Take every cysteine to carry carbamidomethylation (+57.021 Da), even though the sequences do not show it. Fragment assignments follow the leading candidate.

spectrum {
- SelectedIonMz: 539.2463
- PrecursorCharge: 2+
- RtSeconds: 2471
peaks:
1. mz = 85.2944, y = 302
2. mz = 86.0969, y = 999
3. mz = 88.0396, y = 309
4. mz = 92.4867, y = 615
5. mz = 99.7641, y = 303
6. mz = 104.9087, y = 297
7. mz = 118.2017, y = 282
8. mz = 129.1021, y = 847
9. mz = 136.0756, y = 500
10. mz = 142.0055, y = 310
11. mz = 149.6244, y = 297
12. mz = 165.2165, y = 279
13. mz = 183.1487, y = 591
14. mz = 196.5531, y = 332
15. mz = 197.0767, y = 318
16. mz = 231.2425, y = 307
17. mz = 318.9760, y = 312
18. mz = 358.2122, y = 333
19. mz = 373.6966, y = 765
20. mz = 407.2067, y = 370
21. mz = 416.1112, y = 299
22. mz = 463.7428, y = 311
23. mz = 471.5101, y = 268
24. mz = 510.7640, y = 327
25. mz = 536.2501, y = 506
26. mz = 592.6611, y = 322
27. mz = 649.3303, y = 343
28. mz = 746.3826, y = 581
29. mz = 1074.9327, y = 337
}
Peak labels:
ion	m/z
y3 +TMR	407.2067
y4 +E	536.2501
y5 +I	649.3303
y6 +P	746.3826
y6++	373.6966
immonium L/I	86.0969
immonium D	88.0396
Best hit: ESDPIETMR
Estimated confidence: high
Molecular formula: C43H72N12O18S | Calculated mass: 1076.4808 Da | Precursor error: -2.6 ppm | Intensity explained: 32% | Bonds covered: 4 of 8 | Species: Sparus aurata | Order not shown by the fragments: E1-D3, T7-R9

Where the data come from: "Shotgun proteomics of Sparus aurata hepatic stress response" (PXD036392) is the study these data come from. The sample comes from Sparus aurata. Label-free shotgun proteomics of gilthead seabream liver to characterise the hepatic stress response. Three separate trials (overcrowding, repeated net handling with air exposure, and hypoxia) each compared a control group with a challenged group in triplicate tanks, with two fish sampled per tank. Recorded for this sample: material: liver; trial: overcrowding; time: 54 days. Proteolysis was carried out with trypsin. Analysis was carried out on Q Exactive.